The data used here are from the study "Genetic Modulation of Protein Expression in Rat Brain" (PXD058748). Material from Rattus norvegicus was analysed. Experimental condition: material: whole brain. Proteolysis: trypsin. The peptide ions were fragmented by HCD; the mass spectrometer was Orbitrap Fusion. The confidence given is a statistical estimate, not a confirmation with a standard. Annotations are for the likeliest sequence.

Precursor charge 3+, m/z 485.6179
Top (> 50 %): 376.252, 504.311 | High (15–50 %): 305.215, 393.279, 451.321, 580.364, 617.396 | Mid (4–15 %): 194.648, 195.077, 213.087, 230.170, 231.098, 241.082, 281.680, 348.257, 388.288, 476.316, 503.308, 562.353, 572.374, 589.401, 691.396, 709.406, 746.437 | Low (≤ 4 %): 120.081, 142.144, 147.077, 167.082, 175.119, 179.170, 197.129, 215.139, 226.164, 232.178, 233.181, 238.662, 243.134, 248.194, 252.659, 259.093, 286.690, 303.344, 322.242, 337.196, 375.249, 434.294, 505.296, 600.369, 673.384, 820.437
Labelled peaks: int. LE-CO (215.139), y1(2+) (226.164), int. EE-CO (231.098), int. EE-H2O (241.082), int. LE (243.134), int. EE (259.093), y2-H2O(2+) (281.680), cleaved tag (305.215), a1 (348.257), b1 (376.252), y1-NH3 (434.294), y1 (451.321), a2 (476.316), b2 (504.311), y2-H2O (562.353), y2 (580.364), a3 (589.401), b3-NH3 (600.369), b3 (617.396), y3-H2O (691.396), y3 (709.406), b4 (746.437), y4-H2O (820.437)
Sequences that fit:
#1 (+304.21)-AQLEEEK(+304.21) [55%]
#2 (+304.21)-AQIEEEK(+304.21) [40%]
These differ only by I and L, which have the same mass.